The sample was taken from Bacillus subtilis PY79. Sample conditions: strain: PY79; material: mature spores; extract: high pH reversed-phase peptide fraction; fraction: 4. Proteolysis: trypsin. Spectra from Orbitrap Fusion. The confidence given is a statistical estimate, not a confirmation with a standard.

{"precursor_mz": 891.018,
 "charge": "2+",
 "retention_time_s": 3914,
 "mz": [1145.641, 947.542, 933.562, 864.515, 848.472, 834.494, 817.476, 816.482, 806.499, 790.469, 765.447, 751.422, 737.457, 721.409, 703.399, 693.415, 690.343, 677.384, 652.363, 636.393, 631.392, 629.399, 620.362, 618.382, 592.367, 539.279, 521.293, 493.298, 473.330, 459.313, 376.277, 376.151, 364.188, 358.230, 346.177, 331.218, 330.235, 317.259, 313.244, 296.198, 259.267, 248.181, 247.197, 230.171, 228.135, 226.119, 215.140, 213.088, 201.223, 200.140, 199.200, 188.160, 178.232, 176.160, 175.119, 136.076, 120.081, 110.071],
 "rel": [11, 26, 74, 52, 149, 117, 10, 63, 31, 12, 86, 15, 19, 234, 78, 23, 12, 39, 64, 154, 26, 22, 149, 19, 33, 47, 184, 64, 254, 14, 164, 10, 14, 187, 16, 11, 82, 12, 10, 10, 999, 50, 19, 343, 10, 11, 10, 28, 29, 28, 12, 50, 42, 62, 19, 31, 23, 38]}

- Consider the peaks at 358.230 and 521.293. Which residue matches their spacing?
  The residue mass of tyrosine (Y) is 163.063, which matches the gap of 163.063.

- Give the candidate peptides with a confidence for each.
  [+229.1629]-QYVTIVPDYPK[+229.1629]
Confidence: 99%
Competing matches: none in contention

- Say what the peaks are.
  136.076 Y immonium
213.088 int(PD)
215.140 int(TI)
230.171 tag ion
330.235 a1
346.177 int(YVT-H2O)
358.230 b1
364.188 int(YVT)
376.151 int(PDY)
376.277 y1
473.330 y2
493.298 a2
521.293 b2
592.367 a3
618.382 y3-H2O
620.362 b3
636.393 y3
693.415 a4
703.399 b4-H2O
721.409 b4
751.422 y4
806.499 a5
816.482 b5-H2O
834.494 b5
848.472 y5
933.562 b6
947.542 y6
1145.641 b8

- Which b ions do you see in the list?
  b1, b2, b3, b4, b5, b6 and b8.